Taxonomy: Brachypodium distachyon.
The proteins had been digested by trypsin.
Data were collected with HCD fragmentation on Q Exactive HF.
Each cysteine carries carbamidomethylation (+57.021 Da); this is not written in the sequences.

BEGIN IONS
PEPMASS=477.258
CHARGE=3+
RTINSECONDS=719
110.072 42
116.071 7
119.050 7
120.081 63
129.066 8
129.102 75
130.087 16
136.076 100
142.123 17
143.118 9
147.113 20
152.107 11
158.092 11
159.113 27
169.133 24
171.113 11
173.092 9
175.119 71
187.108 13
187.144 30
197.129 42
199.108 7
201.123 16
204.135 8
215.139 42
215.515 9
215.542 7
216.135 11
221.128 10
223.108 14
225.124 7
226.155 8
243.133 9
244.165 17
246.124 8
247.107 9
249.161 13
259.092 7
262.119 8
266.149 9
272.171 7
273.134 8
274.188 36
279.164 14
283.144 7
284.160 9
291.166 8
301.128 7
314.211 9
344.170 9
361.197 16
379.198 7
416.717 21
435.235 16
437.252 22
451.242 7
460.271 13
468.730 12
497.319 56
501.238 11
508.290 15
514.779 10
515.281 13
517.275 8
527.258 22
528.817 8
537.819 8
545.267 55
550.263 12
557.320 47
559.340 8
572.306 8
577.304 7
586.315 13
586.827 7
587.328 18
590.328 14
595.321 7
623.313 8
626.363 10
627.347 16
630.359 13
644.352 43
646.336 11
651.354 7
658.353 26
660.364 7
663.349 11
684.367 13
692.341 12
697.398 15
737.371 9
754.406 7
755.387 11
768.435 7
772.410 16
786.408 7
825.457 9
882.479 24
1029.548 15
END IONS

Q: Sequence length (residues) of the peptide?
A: It contains 12 residues.

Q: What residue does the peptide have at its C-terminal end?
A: Arginine (R).

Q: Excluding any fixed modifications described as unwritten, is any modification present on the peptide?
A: No, there is none to report.

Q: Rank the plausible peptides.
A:
* SREATIQSPVWR, 0.99

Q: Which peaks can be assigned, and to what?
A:
175.119 → y1
545.267 → b5
557.320 → y4
644.352 → y5
658.353 → b6
527.258 → b5-H2O
772.410 → y6
361.197 → y2
279.164 → y4²⁺
630.359 → a6
460.271 → y3
755.387 → y6-NH3
158.092 → y1-NH3
663.349 → y11-NH3²⁺
284.160 → int SPV
344.170 → y2-NH3
266.149 → int SPV-H2O
517.275 → a5
786.408 → b7
754.406 → y6-H2O

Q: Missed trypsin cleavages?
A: Yes; the enzyme missed 1, after R2.

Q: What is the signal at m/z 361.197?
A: m/z 361.197 is identified as y2, representing the last 2 residues (WR), charge 1+.

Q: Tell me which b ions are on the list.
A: b5, b6 and b7.

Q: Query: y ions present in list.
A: y1, y2, y3, y4, y5 and y6.